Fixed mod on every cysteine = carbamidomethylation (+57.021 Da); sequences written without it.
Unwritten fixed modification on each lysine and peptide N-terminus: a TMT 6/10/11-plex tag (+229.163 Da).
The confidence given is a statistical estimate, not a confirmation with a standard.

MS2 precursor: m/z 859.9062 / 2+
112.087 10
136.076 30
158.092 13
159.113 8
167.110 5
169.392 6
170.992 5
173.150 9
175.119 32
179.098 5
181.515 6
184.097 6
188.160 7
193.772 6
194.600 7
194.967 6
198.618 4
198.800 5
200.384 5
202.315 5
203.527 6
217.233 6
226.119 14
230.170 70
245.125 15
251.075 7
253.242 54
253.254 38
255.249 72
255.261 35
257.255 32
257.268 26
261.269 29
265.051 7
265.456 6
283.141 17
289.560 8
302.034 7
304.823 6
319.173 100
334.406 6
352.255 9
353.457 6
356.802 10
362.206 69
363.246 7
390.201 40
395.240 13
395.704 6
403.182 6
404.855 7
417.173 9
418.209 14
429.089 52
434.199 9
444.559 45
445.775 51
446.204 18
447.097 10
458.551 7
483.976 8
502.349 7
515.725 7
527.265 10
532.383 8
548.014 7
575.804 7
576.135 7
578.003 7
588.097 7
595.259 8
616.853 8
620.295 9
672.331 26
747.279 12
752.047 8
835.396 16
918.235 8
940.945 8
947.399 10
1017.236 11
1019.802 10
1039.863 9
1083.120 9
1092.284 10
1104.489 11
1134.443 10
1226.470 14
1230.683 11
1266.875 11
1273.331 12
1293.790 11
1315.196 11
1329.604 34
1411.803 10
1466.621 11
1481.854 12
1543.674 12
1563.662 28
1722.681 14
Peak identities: 175.12: y1 +R; 319.17: y3 +GS; 434.20: y4 +D; 620.30: y6 +SV; 1104.49: y10; 1329.60: y12 +PQ; 390.20: b1 +C; 672.33: b4 +PQG; 835.40: b5 +Y; 158.09: y1-NH3; 245.13: y2-NH3; 417.17: y4-NH3; 515.73: y9-NH3++; 362.21: a1; 283.14: internal-PQG; 403.18: internal-TSVD; 446.20: internal-PQGY; 112.09: imm. R-NH3; 136.08: imm. Y; 230.17: intact tag
Rank 1: CPQGYYTSVDGSR
How sure: 0.99
Also possible: n/a
Elemental formula: C70[13C]4H112N19[15N]O25S
Precursor error: +2.7 ppm
Bond coverage: 8 of 12
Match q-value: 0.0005
Species: Cyprinodon variegatus
Neutral mass: 1717.798 Da

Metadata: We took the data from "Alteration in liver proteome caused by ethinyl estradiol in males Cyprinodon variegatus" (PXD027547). Sample origin: Cyprinodon variegatus. Experimental condition: run type: fraction series; material: liver; sex: male; TMT mix: 5 ethinyl estradiol 100 ng/L pools and 5 solvent control (DMSO) pools; time: 7 days exposure. The digest was prepared with trypsin. Instrument of acquisition: LTQ Orbitrap Elite.